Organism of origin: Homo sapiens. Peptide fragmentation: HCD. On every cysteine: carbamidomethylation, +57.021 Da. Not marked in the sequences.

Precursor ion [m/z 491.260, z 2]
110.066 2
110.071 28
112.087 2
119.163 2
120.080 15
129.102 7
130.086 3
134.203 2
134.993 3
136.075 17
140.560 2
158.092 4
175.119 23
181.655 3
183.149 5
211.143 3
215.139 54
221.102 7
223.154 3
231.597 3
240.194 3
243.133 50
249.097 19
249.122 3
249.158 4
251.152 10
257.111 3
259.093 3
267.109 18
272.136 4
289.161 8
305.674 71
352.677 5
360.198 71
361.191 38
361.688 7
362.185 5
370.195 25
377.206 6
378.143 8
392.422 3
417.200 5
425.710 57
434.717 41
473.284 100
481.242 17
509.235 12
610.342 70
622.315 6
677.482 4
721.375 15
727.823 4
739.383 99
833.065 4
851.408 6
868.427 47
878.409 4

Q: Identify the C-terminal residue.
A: Arginine, symbol R.

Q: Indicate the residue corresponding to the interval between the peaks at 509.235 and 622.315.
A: The gap comes to 113.080. The residue that fits is leucine or isoleucine (L/I), residue mass 113.084.

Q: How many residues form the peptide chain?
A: Residues: 8.

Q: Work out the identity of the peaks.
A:
175.12  y1 +R
289.16  y2 +N
360.20  y3 +A
473.28  y4 +L
610.34  y5 +H
305.67  y5^2
739.38  y6 +E
370.20  y6^2
868.43  y7 +E
434.72  y7^2
243.13  b2 +IE
509.24  b4 +EH
622.32  b5 +L
158.09  y1-17
272.14  y2-17
721.38  y6-18
361.19  y6-18^2
425.71  y7-18^2
215.14  a2
481.24  a4
223.15  int(HL-28)
249.10  int(EH-18)
251.15  int(HL)
259.09  int(EE)
267.11  int(EH)
110.07  H immonium
112.09  R-17 immonium

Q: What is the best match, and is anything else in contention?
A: {"IEEHLANR": 0.99}

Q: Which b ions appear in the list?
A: b2, b4 and b5.

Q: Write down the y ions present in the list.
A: y1, y2, y3, y4, y5, y6 and y7.

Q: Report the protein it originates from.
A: Histone PARylation factor 1 (HPF1, Q9NWY4), residues 329 to 336.

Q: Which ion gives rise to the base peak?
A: Peak m/z 473.284 -> y4: the last 4 residues (LANR), charge 1+.